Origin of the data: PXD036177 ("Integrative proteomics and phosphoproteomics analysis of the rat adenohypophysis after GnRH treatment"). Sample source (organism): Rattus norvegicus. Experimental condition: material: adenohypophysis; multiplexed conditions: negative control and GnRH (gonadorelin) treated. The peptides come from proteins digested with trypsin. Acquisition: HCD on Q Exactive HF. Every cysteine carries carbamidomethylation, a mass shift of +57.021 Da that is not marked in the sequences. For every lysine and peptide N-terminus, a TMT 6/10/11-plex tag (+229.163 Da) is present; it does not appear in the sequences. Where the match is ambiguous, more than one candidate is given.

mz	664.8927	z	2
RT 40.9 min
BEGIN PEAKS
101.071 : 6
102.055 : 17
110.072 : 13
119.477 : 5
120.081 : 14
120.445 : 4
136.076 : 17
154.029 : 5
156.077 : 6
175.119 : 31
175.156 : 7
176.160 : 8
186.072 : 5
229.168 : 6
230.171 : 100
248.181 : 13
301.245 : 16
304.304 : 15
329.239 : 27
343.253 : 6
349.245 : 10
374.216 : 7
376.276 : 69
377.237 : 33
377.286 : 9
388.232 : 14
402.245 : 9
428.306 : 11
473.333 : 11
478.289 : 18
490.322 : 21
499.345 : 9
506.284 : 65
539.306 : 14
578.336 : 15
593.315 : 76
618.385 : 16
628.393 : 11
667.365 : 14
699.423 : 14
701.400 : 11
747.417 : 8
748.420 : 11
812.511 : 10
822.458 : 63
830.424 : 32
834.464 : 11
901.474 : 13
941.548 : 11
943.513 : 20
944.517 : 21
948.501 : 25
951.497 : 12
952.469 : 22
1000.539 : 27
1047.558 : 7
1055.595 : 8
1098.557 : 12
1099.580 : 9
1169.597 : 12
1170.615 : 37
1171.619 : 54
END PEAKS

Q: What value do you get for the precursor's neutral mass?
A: Result 1327.771 Da; calc: (m/z − 1.00728) × 2.

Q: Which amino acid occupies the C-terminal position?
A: R, that is, arginine.

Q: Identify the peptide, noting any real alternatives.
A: VVAEALENVR
Est. probability: 99%

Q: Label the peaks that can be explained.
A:
Imm-E	102.06
y1	175.12
cleaved tag	230.17
a1	301.25
b1	329.24
y3	388.23
b2	428.31
b3	499.35
b4	628.39
b5	699.42
y6	701.40
b6	812.51
y7	830.42
y8	901.47
b7	941.55
y9	1000.54
b8	1055.60